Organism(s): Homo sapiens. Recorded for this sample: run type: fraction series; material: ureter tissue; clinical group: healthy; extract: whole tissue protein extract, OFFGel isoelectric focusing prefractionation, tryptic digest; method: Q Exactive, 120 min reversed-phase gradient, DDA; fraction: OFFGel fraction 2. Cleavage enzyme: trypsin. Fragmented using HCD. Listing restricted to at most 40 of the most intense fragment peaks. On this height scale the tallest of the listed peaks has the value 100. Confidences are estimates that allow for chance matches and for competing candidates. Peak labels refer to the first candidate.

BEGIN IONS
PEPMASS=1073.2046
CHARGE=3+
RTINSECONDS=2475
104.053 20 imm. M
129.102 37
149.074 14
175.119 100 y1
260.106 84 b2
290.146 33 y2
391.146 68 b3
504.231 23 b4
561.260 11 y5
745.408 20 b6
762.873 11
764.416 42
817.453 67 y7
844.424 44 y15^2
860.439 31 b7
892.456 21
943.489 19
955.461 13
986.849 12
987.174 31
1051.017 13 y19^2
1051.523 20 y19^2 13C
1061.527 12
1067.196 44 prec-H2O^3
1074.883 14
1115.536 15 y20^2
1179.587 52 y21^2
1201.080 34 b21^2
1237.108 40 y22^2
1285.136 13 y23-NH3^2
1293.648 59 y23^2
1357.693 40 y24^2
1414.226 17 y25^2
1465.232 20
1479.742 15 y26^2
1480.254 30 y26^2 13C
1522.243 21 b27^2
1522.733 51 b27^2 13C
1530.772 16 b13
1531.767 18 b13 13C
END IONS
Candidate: MQMLKLDKENALDRAEQAEADKKAAEDR - 0.90
Modifications: none
Chemical formula: C132H225N41O48S2
Calculated mass: 3216.5867 Da
Share of listed intensity explained: 80%
Protein match: Tropomyosin alpha-1 chain (TPM1, P09493)
Position in protein: 8-35
Organism: Homo sapiens
Precursor neutral mass: 3216.592 Da